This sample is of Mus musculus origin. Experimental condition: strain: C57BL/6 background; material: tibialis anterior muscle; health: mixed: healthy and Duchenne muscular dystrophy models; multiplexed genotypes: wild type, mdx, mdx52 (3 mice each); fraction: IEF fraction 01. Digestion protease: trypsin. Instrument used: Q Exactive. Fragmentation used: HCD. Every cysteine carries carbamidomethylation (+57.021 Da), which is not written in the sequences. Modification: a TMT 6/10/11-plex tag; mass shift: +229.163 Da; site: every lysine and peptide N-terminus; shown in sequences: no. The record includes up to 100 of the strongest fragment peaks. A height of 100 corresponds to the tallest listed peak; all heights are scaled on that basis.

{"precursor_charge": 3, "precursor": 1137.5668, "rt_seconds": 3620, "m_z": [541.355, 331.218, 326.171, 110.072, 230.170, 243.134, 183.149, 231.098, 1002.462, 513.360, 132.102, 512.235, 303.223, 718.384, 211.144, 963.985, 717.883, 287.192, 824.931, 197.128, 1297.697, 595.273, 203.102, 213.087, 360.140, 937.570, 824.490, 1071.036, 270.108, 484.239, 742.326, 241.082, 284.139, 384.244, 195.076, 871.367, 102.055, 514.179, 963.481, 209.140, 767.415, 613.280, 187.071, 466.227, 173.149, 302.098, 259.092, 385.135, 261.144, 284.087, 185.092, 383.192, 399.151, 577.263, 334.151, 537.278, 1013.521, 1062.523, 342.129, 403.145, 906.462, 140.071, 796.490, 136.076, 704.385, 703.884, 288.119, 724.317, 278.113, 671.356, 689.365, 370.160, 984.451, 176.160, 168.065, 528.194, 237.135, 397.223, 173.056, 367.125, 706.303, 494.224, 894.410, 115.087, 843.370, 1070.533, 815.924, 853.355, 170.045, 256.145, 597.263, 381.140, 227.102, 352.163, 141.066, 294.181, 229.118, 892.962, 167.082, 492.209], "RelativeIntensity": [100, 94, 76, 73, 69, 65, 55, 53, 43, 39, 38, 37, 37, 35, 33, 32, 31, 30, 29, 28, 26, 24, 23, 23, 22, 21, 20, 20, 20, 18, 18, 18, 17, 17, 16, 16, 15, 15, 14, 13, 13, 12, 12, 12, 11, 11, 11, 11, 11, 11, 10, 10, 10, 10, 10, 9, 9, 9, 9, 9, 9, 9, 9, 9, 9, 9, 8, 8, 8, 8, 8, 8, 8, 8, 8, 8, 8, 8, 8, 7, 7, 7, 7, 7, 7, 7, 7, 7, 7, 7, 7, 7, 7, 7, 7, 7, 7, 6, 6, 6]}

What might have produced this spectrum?
TPIPWLSSGEHVDYNVDVGIPLDGETEEL, probability 99%

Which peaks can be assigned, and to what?
imm(E) = 102.055, imm(H) = 110.072, y1+ = 132.102, imm(Y) = 136.076, intact tag = 230.170, y2-H2O+ = 243.134, y2+ = 261.144, int. GET-H2O = 270.108, int. DGE-H2O = 284.087, int. GET = 288.119, int. DGE = 302.098, a1+ = 303.223, int. PLD = 326.171, b1+ = 331.218, int. ETE-H2O = 342.129, int. HVD = 352.163, int. ETE = 360.140, int. PLDG = 383.192, int. IPW = 397.223, int. DGET = 403.145, int. VDYN = 492.209, int. PLDGE = 512.235, a3+ = 513.360, b3+ = 541.355, int. PLDGET = 613.280, b11++ = 717.883, b11++ isotope = 718.384, b12++ = 767.415, a5+ = 796.490, b13-H2O++ = 815.924, b5+ = 824.490, b13++ = 824.931, b14++ = 906.462, b6+ = 937.570, b15++ = 963.481, y9-H2O+ = 984.451, y9+ = 1002.462, b17++ = 1070.533, b10+ = 1297.697